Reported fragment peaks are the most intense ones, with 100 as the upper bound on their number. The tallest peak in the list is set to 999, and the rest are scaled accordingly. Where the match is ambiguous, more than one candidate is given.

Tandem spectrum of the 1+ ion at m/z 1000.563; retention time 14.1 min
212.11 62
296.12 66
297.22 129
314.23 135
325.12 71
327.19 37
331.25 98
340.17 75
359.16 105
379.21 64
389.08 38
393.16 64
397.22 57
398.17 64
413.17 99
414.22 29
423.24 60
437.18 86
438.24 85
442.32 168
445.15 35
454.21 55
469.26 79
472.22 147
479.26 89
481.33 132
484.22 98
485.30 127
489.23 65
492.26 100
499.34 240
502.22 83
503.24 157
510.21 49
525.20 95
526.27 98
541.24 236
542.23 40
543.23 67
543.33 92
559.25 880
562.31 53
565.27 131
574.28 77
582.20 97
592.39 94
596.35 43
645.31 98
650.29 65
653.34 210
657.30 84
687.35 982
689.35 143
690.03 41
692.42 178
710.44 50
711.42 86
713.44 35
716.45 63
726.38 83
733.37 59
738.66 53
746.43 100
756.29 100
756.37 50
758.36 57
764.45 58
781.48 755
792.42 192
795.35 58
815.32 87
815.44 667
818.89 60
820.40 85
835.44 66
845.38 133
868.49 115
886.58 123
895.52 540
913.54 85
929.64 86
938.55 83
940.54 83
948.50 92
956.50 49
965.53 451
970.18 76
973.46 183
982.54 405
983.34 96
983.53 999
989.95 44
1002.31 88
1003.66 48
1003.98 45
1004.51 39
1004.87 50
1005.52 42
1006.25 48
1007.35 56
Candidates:
  GKKKGPNANS - 0.99
Modifications: none
Calculated monoisotopic mass: 999.5461 Da
Share of listed intensity explained: 50%
Source protein: Ubiquitin-like FUBI-ribosomal protein eS30 fusion protein (FAU, P62861)
Protein positions: 124-133
Protein's organism: Homo sapiens
Observed mass: 999.556 Da
Peak labels:
502.22 → y5
559.25 → y6
687.35 → y7
815.44 → y8
314.23 → b3
442.32 → b4
499.34 → b5
710.44 → b7
781.48 → b8
895.52 → b9
484.22 → y5-H2O
541.24 → y6-H2O
542.23 → y6-NH3
481.33 → b5-H2O
692.42 → b7-H2O
764.45 → b8-NH3
982.54 → prec-H2O
983.53 → prec-NH3
212.11 → internal-PN
340.17 → internal-GPNA
397.22 → internal-KGPN

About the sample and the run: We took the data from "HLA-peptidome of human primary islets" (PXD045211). In terms of species, the sample is from Homo sapiens. Recorded for this sample: material: pancreatic islets; clinical group: non-diabetic donor; treatment: none (untreated); extract: HLA class I-bound peptides (W6/32 immunoprecipitation). The peptides were analyzed without enzymatic digestion. For these measurements the instrument was timsTOF SCP.